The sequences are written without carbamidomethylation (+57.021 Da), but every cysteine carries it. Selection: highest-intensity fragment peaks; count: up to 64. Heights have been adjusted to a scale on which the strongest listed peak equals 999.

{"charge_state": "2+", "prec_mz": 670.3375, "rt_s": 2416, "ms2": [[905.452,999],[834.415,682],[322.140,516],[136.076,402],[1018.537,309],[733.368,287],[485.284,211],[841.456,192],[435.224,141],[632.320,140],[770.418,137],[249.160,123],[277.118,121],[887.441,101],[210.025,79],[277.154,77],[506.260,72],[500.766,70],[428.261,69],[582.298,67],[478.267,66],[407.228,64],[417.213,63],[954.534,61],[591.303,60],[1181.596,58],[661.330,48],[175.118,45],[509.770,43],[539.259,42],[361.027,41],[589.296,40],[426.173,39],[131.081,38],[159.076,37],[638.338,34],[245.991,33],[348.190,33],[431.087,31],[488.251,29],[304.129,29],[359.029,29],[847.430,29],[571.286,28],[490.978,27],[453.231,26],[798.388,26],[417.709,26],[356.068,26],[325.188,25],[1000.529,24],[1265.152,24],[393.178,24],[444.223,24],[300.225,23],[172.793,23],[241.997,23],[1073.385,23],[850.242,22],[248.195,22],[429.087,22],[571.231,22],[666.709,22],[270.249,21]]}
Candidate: SAYLATTM[+15.9949]GPGVR
Conf.: 0.99
Modifications: oxidation on M8; Formula: C57H94N16O19S; Calculated monoisotopic mass: 1338.6602 Da; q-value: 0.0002; Protein: Large ribosomal subunit protein uL1 (rplA, Q3ZXX8); Location: 213-225; Neutral mass: 1338.660 Da
Annotation: 131.081 a2 | 136.076 Y immonium | 159.076 b2 | 175.118 y1 | 249.160 internal YL-CO | 277.154 internal YL | 304.129 b3-H2O | 322.140 b3 | 348.190 internal AYL | 407.228 a4 | 417.213 b4-H2O | 417.709 y8 2+ | 428.261 y4 | 435.224 b4 | 444.223 y9-H2O 2+ | 453.231 y9 2+ | 478.267 a5 | 485.284 y5 | 488.251 b5-H2O | 500.766 y10-H2O 2+ | 506.260 b5 | 509.770 y10 2+ | 582.298 y11-H2O 2+ | 589.296 b6-H2O | 591.303 y11 2+ | 632.320 y6 | 638.338 precursor-CH4SO 2+ | 661.330 precursor-H2O 2+ | 733.368 y7 | 770.418 y8-CH4SO | 834.415 y8 | 841.456 y9-CH4SO | 887.441 y9-H2O | 905.452 y9 | 954.534 y10-CH4SO | 1000.529 y10-H2O | 1018.537 y10 | 1181.596 y11

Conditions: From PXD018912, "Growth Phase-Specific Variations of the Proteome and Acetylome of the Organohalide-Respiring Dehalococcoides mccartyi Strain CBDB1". Source organism: Dehalococcoides mccartyi CBDB1. Conditions of this sample: strain: CBDB1; material: cells; medium: carbonate-buffered synthetic medium with acetate, hydrogen and 1,2,3-trichlorobenzene. Cleaved with trypsin.